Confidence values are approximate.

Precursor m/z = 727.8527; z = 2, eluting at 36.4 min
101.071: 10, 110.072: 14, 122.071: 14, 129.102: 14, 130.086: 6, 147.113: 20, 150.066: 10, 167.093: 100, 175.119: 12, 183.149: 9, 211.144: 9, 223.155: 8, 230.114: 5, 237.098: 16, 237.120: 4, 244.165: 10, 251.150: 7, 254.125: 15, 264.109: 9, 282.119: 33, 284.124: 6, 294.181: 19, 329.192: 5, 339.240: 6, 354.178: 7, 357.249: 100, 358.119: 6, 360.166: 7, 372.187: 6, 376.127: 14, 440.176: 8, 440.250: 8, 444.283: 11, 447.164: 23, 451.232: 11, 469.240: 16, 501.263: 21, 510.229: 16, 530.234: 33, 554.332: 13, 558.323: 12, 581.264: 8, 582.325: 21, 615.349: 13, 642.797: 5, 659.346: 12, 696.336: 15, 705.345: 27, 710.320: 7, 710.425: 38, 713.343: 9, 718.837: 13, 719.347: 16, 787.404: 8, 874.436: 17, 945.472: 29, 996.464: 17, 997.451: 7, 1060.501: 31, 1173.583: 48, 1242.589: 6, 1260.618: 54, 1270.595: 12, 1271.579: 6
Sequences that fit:
1. H[+57.0215]SLDASQGTATGPR | 60%
2. [+57.0215]-HSLDASQGTATGPR | 30%
Species: Mus musculus | Observed mass: 1453.691 Da
Identified fragments under the best match:
175.119: y1
329.192: y3
659.346: y7
787.404: y8
874.436: y9
945.472: y10
1060.501: y11
1173.583: y12
1260.618: y13
282.119: b2
510.229: b4
581.264: b5
264.109: b2-H2O
167.093: a1
254.125: a2
230.114: internal GTA
101.071: imm Q
110.072: imm H

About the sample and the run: The sample derives from Mus musculus. Recorded for this sample: genotype: wild type. Protease used: trypsin. Spectra were acquired by HCD fragmentation; the instrument was Q Exactive Plus.